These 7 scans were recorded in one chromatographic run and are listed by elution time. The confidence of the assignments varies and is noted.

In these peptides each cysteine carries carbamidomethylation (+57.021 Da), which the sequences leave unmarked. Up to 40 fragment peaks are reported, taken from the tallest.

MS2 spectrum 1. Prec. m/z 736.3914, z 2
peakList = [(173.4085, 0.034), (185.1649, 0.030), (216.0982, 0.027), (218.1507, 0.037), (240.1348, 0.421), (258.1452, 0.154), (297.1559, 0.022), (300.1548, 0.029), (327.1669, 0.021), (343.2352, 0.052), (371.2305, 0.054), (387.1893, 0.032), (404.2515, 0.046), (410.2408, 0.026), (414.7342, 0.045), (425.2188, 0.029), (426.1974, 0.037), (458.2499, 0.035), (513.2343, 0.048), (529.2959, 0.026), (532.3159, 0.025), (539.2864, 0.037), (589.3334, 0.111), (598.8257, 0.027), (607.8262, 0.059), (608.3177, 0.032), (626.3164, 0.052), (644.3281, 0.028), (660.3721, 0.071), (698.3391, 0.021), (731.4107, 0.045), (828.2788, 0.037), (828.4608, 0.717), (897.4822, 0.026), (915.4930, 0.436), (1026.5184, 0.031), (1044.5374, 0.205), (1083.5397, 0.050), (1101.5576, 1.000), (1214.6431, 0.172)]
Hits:
- GTVIGESPAAGQSVAK 99%
Chemical formula: C62H106N18O23
Error: +0.3 ppm
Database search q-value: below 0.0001
Protein's organism: Ferrimicrobium acidiphilum
Matched peaks:
216.0982 → internal QS
218.1507 → y2
240.1348 → b3-H2O
258.1452 → b3
297.1559 → internal PAAG
300.1548 → internal IGE
327.1669 → internal SPAA
343.2352 → a4
371.2305 → b4
387.1893 → internal IGES
404.2515 → y4
410.2408 → b5-H2O
414.7342 → y9 2+
425.2188 → internal PAAGQ
458.2499 → y10 2+
532.3159 → y5
539.2864 → b6-H2O
589.3334 → y6
598.8257 → y13-H2O 2+
607.8262 → y13 2+
626.3164 → b7-H2O
644.3281 → b7
660.3721 → y7
731.4107 → y8
828.4608 → y9
897.4822 → y10-H2O
915.4930 → y10
1026.5184 → y11-H2O
1044.5374 → y11
1083.5397 → y12-H2O
1101.5576 → y12
1214.6431 → y13

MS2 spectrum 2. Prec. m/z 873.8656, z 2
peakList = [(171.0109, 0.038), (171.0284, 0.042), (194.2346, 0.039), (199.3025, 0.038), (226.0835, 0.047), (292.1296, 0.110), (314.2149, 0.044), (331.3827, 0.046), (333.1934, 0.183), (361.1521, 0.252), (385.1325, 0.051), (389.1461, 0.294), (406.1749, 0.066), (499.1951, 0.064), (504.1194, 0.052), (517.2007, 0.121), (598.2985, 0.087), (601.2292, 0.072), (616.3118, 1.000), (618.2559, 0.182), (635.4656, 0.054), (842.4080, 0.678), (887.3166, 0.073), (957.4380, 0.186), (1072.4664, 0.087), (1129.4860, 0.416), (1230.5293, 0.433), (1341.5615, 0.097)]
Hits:
- AN[-17.0265]GYQTGDDPEPGEWK 65%
- ANGYQ[-17.0265]TGDDPEPGEWK 5%
- other 30%
Localization is not certain.
Matched peaks (best match):
226.0835 → b3
292.1296 → internal YQ
333.1934 → y2
361.1521 → a4
389.1461 → b4
499.1951 → b5-H2O
517.2007 → b5
598.2985 → y5-H2O
601.2292 → b6-NH3
616.3118 → y5
618.2559 → b6
842.4080 → y7
887.3166 → b9-H2O
957.4380 → y8
1072.4664 → y9
1129.4860 → y10
1230.5293 → y11
1341.5615 → y12-NH3

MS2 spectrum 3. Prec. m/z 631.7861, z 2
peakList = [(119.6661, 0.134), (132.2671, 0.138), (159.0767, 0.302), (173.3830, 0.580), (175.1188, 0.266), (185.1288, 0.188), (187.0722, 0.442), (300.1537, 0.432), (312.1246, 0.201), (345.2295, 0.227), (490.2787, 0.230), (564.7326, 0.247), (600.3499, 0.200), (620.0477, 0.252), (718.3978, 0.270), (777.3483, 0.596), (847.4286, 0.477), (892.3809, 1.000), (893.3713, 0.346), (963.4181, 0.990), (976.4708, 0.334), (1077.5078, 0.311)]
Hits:
- GELADDDW[+15.9949]LGR 70%
- other 30%
Matched peaks:
159.0767 → a2
175.1188 → y1
185.1288 → internal LA
187.0722 → b2
300.1537 → b3
345.2295 → y3
777.3483 → y6
892.3809 → y7
963.4181 → y8

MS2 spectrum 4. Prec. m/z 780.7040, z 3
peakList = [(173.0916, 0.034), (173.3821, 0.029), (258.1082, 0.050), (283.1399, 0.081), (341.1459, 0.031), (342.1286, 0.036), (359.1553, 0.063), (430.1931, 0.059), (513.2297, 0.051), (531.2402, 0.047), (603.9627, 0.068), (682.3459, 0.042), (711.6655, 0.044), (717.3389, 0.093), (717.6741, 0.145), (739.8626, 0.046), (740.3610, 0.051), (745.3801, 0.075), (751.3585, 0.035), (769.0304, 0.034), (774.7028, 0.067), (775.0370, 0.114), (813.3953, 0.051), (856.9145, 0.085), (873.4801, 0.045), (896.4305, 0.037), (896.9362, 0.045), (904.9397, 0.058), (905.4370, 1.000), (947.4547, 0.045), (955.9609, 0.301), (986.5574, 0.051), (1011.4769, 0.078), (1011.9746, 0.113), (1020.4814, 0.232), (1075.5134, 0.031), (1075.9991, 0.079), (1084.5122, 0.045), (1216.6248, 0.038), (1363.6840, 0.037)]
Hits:
- ATQETPSFDFDDLKQ[+0.9840]EVVNR 60%
- ATQETPSFDFDDLKQEVVN[+0.9840]R 35%
Localization is not certain.
Protein's organism: Ferrimicrobium acidiphilum
Matched peaks (best match):
173.0916 → b2
258.1082 → internal QE
283.1399 → b3-H2O
341.1459 → internal TQE-H2O
359.1553 → internal TQE
430.1931 → b4
513.2297 → b5-H2O
531.2402 → b5
682.3459 → y11 2+
739.8626 → y12 2+
740.3610 → y12 2+ iso1
745.3801 → y6
774.7028 → precursor-H2O 3+
775.0370 → precursor-H2O 3+ iso1
813.3953 → y13 2+
856.9145 → y14 2+
873.4801 → y7
896.4305 → y15-H2O 2+
896.9362 → y15-H2O 2+ iso1
905.4370 → y15 2+
947.4547 → y16-NH3 2+
955.9609 → y16 2+
986.5574 → y8
1011.4769 → y17-H2O 2+
1011.9746 → y17-NH3 2+
1020.4814 → y17 2+
1075.5134 → y18-H2O 2+
1075.9991 → y18-NH3 2+
1084.5122 → y18 2+
1216.6248 → y10
1363.6840 → y11

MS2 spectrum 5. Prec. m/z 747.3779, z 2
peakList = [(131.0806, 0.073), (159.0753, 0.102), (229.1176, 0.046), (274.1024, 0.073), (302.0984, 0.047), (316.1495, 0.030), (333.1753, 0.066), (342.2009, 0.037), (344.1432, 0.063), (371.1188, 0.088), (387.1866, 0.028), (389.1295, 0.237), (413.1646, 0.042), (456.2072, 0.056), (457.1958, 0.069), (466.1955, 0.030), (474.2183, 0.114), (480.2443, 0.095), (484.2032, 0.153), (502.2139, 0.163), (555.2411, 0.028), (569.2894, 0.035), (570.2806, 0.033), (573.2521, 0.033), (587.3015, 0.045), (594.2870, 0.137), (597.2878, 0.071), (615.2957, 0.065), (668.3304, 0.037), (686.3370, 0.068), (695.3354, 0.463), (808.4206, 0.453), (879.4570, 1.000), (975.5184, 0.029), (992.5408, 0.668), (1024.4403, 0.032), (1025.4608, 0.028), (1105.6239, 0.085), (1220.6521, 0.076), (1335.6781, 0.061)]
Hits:
- SADDLLAITNFGQ[+0.9840]K 95%
Chemical formula: C65H104N16O24
Error: +0.2 ppm
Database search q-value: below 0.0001
Protein's organism: Ferrimicrobium acidiphilum
Matched peaks:
131.0806 → a2
159.0753 → b2
229.1176 → internal DL
274.1024 → b3
302.0984 → internal ADD
316.1495 → y3-NH3
333.1753 → y3
342.2009 → internal DLL
344.1432 → internal DDL
371.1188 → b4-H2O
389.1295 → b4
474.2183 → a5
480.2443 → y4
484.2032 → b5-H2O
502.2139 → b5
587.3015 → a6
594.2870 → y5
597.2878 → b6-H2O
615.2957 → b6
686.3370 → b7
695.3354 → y6
808.4206 → y7
879.4570 → y8
975.5184 → y9-NH3
992.5408 → y9
1105.6239 → y10
1220.6521 → y11
1335.6781 → y12

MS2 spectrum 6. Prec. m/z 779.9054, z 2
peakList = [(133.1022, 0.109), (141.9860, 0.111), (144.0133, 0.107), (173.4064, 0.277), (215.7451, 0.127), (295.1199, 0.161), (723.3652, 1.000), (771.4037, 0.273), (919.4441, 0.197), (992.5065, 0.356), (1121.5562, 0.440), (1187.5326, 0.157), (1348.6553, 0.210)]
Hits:
- LPNLETEMLEEIK 90%
Chemical formula: C68H115N15O24S
Error: +0.2 ppm
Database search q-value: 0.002
Protein's organism: Ferrimicrobium acidiphilum
Matched peaks:
723.3652 → y12 2+
771.4037 → precursor-NH3 2+
992.5065 → y8
1121.5562 → y9
1348.6553 → y11

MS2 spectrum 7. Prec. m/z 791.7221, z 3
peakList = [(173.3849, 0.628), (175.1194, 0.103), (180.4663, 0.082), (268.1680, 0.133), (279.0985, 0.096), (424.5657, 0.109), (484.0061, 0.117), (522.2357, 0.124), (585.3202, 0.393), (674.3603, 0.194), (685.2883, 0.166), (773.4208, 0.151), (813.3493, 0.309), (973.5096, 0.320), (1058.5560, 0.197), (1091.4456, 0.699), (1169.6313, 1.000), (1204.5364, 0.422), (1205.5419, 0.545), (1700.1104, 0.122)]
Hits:
- HDPTAYQYDIPVAEVAELWR 90%
Chemical formula: C109H157N27O33
Error: +0.3 ppm
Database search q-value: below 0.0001
Protein's organism: Ferrimicrobium acidiphilum
Matched peaks:
175.1194 → y1
268.1680 → internal PVA
279.0985 → internal YD
522.2357 → b5
585.3202 → y10 2+
674.3603 → y5
685.2883 → b6
773.4208 → y6
813.3493 → b7
973.5096 → y8
1091.4456 → b9
1169.6313 → y10
1204.5364 → b10
1205.5419 → b10 iso1

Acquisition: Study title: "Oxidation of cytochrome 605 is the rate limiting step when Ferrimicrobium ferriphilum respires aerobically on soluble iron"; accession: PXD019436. Sample species: Ferrimicrobium acidiphilum DSM 19497. Conditions of this sample: strain: DSM 19497; material: cells. Digestion was done with trypsin. Fragmentation by HCD; spectra measured on Orbitrap Fusion.